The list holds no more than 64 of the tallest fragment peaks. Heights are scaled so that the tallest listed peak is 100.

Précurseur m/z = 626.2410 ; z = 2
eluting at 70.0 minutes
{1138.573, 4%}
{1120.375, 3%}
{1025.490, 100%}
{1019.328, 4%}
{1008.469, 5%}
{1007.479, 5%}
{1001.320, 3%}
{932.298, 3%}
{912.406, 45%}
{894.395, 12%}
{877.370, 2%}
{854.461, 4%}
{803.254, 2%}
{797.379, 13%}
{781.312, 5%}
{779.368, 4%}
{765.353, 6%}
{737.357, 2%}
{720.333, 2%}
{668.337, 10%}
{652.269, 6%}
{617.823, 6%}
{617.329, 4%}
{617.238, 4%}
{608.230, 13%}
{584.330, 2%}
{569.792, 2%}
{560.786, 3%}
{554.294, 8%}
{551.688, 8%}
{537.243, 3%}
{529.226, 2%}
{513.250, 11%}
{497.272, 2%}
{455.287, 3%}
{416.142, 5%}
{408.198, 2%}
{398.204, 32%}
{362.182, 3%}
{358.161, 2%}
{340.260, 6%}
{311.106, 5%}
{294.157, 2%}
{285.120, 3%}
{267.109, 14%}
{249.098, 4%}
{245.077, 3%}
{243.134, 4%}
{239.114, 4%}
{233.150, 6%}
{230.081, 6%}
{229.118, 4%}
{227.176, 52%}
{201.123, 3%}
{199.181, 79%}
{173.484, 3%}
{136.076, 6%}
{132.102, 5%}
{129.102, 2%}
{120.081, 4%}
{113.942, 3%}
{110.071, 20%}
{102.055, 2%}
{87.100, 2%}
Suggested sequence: YM(+15.99)FDDDESTL, probable, 90%
Molecular formula: C53H74N10O23S | Calculated mass: 1250.4649 Da | Cleavages seen: 5 of 9 | Taxon: Homo sapiens | Observed mass: 1250.467 Da | Residues the ladder does not order: Y1-M2, F3-D6
Explained peaks:
102.06  imm. E
120.08  imm. F
132.10  y_1+
136.08  imm. Y
233.15  y_2+
311.11  b_2+
617.24  p-H2O++
803.25  b_6+
932.30  b_7+
1001.32  b_8-H2O+
1019.33  b_8+
1120.38  b_9+
Another precursor seems to contribute: LIIDENGVHEL, 2+, precursor 626.33. Ions: b_2+ 227.18, b_3+ 340.26, y_3+ 398.20, b_4+ 455.29, y_4+ 497.27, y_5+ 554.29, b_5+ 584.33, y_6+ 668.34, y_7+ 797.38, b_8+ 854.46, y_8+ 912.41, y_9+ 1025.49, y_10+ 1138.57

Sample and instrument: The sample was sourced from Homo sapiens. Experimental condition: run type: fraction series; strain: SK-N-MC expressing HLA-A*02:01; material: cells; health: Ewing sarcoma; treatment: interferon gamma; dose: 100 IU/mL; time: 24 h; extract: HLA class I peptides (bb7.2 immunoprecipitation); fraction: 1. The peptides were analyzed without enzymatic digestion. MS2 spectra: HCD, acquired on Orbitrap Fusion.